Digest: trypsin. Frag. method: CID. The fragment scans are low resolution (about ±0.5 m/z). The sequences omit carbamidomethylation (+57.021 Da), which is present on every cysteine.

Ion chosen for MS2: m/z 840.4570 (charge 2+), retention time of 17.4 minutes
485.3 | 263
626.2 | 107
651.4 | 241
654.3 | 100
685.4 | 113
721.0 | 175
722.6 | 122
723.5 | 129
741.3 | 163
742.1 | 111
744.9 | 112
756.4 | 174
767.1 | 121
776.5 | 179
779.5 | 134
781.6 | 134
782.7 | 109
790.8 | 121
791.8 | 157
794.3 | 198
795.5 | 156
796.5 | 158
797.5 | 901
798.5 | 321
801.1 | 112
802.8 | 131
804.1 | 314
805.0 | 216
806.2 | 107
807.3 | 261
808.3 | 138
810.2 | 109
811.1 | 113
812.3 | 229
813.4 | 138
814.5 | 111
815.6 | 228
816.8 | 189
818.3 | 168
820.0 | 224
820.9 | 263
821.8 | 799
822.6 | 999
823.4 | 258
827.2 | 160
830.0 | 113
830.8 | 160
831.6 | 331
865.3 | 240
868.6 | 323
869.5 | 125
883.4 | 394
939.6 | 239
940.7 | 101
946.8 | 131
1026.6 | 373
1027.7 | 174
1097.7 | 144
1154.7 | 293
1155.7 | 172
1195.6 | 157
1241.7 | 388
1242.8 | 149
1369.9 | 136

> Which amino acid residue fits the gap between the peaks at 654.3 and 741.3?
It works out to 87.0, which fits serine (S) (residue mass 87.0).

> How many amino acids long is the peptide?
The peptide is 20 residues long.

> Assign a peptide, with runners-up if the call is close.
PAAAGASGASAAPSKPAAVK (very high)

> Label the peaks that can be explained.
485.3 is y5, 797.5 is y8, 868.6 is y9, 939.6 is y10, 1026.6 is y11, 1097.7 is y12, 1154.7 is y13, 1241.7 is y14, 1369.9 is y16, 685.4 is y16++, 721.0 is y17++, 756.4 is y18++, 654.3 is b9, 741.3 is b10, 812.3 is b11, 883.4 is b12, 1195.6 is b15, 779.5 is y8-H2O, 794.3 is b11-H2O, 865.3 is b12-H2O, 831.6 is precursor-H2O++, 798.5 is y8 isotope, 813.4 is b11 isotope, 869.5 is y9 isotope, 940.7 is y10 isotope, 1027.7 is y11 isotope, 1155.7 is y13 isotope, 1242.8 is y14 isotope